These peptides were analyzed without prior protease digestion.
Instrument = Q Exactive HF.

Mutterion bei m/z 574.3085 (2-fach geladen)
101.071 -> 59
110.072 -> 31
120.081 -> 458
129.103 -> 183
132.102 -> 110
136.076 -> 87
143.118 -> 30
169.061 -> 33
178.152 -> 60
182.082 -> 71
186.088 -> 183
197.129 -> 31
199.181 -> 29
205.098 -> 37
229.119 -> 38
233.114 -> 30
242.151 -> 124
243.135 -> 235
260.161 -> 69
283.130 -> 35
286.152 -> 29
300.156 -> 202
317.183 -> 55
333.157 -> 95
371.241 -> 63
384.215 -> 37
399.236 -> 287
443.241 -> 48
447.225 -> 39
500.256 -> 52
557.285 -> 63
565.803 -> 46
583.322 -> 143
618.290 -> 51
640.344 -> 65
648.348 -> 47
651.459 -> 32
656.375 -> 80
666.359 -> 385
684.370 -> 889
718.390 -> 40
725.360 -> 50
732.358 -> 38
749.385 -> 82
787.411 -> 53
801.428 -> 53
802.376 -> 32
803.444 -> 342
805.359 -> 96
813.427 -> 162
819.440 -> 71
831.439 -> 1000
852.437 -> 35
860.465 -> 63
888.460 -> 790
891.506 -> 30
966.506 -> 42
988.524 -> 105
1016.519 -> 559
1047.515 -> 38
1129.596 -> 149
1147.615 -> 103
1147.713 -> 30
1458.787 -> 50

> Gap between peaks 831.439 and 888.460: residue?
A difference of 57.021 is observed; it matches glycine (G), residue mass 57.021.

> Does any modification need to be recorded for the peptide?
Negative.

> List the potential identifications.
{"RELPSTFGQL": "99%"}

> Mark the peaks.
y1 +L: 132.102
y2 +Q: 260.161
y3 +G: 317.183
y7: 749.385
b2 +RE: 286.152
b3 +L: 399.236
b5 +PS: 583.322
b6 +T: 684.370
b7 +F: 831.439
b8 +G: 888.460
b9 +Q: 1016.519
y2-18: 242.151
y2-17: 243.135
y3-17: 300.156
y4-17: 447.225
y7-17: 732.358
b6-18: 666.359
b7-18: 813.427
a3: 371.241
a6: 656.375
a7: 803.444
a8: 860.465
a9: 988.524
p-17^2: 565.803
p: 1147.615
int(GQ): 186.088
int(FG): 205.098
int(FGQ): 333.157
int(PSTFGQ): 618.290
Imm-Q: 101.071
Imm-F: 120.081

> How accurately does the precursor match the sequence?
Computed m/z 574.3089, giving -0.8 ppm error.

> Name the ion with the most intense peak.
The ion b7 accounts for m/z 831.439: the first 7 residues (RELPSTF), charge 1+.

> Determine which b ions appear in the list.
b2, b3, b5, b6, b7, b8 and b9.

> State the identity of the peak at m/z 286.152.
Ion b2 is the peak at m/z 286.152: the first 2 residues (RE), charge 1+.